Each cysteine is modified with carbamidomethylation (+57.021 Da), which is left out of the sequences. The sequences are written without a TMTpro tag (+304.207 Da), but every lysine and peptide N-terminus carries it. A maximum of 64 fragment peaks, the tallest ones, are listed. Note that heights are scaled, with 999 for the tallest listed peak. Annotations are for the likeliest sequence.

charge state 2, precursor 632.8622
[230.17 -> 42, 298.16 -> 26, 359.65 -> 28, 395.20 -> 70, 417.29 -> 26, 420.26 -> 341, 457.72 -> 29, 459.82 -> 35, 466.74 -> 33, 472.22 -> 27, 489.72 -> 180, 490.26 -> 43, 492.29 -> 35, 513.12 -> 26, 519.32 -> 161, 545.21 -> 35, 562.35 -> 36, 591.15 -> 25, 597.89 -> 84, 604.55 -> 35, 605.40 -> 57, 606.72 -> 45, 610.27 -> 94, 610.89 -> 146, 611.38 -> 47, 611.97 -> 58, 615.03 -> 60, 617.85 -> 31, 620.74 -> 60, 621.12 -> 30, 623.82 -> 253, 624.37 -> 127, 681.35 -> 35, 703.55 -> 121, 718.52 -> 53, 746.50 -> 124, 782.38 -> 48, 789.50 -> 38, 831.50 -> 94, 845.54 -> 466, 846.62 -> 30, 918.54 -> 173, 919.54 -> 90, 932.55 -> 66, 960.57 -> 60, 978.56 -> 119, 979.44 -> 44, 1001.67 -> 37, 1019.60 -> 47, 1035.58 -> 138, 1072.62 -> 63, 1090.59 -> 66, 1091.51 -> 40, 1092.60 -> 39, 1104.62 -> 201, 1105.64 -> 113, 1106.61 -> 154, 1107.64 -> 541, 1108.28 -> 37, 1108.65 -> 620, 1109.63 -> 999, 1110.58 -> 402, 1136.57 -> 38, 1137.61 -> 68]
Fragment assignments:
417.29	y4-NH3+
420.26	b1+
519.32	b2+
545.21	y5-NH3+
562.35	y5+
604.55	a3+
623.82	precursor-H2O++
703.55	b4+
746.50	y7+
831.50	b5+
845.54	y8+
846.62	y8+ iso1
932.55	b6+
1001.67	b7-H2O+
1019.60	b7+
1072.62	b8-H2O+
1090.59	b8+
1091.51	b8+ iso1
First choice: DVLAQTSAR (very strong)
Molecular formula: C47[13C]7H94N14[15N]2O18 | Calculated monoisotopic mass: 1263.7108 Da | Error: -0.7 ppm | Intensity explained: 27% | Cleavages seen: 7 of 8 | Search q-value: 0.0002 | Source protein: Acylhydrolase (KY5_6656c, A0A291QJN2) | Position in protein: 459-467 | Protein's organism: Streptomyces formicae

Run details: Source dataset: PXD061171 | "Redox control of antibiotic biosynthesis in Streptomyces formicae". The biological source of the sample is Streptomyces formicae. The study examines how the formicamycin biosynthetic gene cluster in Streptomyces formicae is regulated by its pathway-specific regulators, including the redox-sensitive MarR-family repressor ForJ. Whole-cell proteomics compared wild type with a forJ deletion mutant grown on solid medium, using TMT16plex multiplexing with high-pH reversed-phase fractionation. Conditions of this sample: material: whole-cell biomass; medium: SFM agar; time: 5 days growth. enzyme=trypsin. Mass spectrometer: Orbitrap Eclipse. Fragmentation method: CID. The fragment scans are low resolution (about ±0.5 m/z).